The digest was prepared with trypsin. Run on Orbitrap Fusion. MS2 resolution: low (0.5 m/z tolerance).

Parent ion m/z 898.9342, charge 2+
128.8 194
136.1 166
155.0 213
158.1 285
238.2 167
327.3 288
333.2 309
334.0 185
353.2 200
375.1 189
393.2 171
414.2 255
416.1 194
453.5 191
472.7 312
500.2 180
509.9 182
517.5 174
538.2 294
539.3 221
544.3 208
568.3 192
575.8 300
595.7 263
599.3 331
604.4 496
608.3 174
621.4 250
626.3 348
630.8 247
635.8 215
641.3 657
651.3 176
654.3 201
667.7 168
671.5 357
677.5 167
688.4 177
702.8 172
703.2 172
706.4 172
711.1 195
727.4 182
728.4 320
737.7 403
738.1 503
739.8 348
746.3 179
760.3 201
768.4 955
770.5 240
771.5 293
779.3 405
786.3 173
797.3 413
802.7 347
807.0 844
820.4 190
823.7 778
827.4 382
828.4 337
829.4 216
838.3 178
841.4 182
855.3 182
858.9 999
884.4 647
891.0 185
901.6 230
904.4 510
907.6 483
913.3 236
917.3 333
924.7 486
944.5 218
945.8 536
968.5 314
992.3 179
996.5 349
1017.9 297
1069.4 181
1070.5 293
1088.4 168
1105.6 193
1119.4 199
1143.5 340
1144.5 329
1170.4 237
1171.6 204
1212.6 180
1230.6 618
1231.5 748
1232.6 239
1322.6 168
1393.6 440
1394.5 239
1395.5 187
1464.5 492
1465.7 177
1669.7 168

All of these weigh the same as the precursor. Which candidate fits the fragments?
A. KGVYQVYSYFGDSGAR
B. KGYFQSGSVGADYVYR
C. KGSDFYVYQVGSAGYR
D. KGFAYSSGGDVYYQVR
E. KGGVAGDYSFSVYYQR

D fits best. Matches among the b and y ions: 4 for A, 6 for B, 3 for C, 13 for D and 4 for E.

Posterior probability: 99%
Assignments:
| m/z | ion |
|---|---|
| 136.1 | Y immonium |
| 158.1 | a2 or y1-NH3 |
| 333.2 | b3 |
| 500.2 | y8^2+ |
| 626.3 | a6 |
| 654.3 | b6 |
| 728.4 | y5 |
| 827.4 | y6 |
| 838.3 | b9-NH3 |
| 855.3 | b9 |
| 1069.4 | b11 |
| 1143.5 | y10 |
| 1212.6 | y11-H2O |
| 1230.6 | y11 |
| 1393.6 | y12 |
| 1394.5 | y12 isotope |
| 1464.5 | y13 |
| 1465.7 | y13 isotope |